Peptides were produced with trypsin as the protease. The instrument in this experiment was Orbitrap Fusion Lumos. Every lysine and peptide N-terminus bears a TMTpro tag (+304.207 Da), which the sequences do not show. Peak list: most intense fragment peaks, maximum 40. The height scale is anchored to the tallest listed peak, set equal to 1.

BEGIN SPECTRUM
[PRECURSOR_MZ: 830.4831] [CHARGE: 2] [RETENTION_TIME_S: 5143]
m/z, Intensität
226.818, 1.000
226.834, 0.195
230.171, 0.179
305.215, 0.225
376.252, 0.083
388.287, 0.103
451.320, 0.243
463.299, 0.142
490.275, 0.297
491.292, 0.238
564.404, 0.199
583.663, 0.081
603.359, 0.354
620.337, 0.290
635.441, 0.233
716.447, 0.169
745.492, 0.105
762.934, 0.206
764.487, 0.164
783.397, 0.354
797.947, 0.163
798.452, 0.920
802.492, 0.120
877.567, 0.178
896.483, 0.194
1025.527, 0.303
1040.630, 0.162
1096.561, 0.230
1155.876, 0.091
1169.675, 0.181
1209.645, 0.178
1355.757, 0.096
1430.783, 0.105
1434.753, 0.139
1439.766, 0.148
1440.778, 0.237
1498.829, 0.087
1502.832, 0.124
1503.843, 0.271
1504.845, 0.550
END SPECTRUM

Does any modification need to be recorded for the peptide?
None to report.

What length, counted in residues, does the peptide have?
The peptide is 8 residues long.

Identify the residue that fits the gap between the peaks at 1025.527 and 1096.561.
The spacing of 71.034 matches alanine (A), whose residue mass is 71.037.

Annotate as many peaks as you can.
451.320 → y1
564.404 → y2
635.441 → y3
764.487 → y4
877.567 → y5
1040.630 → y6
1169.675 → y7
491.292 → b1
620.337 → b2
783.397 → b3
896.483 → b4
1025.527 → b5
1096.561 → b6
1209.645 → b7
463.299 → a1
305.215 → cleaved tag

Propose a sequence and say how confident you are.
WEYLEALK, 0.99

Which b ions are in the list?
b1, b2, b3, b4, b5, b6 and b7.